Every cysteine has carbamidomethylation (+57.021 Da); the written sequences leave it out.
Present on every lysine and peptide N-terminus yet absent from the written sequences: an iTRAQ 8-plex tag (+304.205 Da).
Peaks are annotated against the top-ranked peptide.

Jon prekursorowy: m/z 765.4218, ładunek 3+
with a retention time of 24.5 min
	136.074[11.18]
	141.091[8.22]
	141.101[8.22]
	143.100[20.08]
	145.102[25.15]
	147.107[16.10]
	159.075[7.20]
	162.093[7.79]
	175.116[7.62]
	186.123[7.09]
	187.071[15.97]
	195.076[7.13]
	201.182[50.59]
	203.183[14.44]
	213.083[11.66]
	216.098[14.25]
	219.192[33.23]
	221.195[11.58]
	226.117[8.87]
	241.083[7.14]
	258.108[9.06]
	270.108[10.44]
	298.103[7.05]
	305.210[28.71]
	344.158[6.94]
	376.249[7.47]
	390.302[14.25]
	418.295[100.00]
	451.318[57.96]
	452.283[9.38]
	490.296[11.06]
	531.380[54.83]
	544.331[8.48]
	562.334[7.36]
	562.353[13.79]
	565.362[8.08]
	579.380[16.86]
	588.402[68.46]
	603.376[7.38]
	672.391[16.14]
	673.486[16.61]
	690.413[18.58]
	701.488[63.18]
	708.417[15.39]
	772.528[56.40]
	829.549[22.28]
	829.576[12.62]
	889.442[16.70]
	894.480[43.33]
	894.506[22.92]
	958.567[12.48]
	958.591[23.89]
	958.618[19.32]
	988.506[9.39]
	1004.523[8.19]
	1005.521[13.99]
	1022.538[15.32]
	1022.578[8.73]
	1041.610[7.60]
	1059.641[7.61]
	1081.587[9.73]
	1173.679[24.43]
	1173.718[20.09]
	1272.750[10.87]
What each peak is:
m/z 451.32: y1
m/z 579.38: y2
m/z 708.42: y3
m/z 894.48: y5
m/z 1022.54: y6
m/z 418.30: b1
m/z 531.38: b2
m/z 588.40: b3
m/z 701.49: b4
m/z 772.53: b5
m/z 829.55: b6
m/z 958.59: b7
m/z 1059.64: b8
m/z 1173.68: b9
m/z 1272.75: b10
m/z 562.35: y2-17
m/z 690.41: y3-18
m/z 1004.52: y6-18
m/z 1005.52: y6-17
m/z 1041.61: b8-18
m/z 390.30: a1
m/z 159.08: int GE-28
m/z 187.07: int GE
m/z 216.10: int TN
m/z 258.11: int EQ
m/z 305.21: tag ion
Plausible peptides: {"LIGLAGETNVQGEEQK": 0.90, "LLGLAGETNVQGEEQK": 0.10}
Precursor error: -13.2 ppm
Cleavages seen: 14 of 15
Precursor neutral mass: 2293.244 Da
Residues the ladder does not order: G12-E13

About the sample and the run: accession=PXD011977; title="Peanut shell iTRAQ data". Sample from Arachis hypogaea. The sample: run type: fraction series; material: shell; extract: high-pH reversed-phase peptide fraction; itraq channels: mixed treatment conditions. Proteins were subjected to digestion with trypsin. The measurements were made on TripleTOF 5600.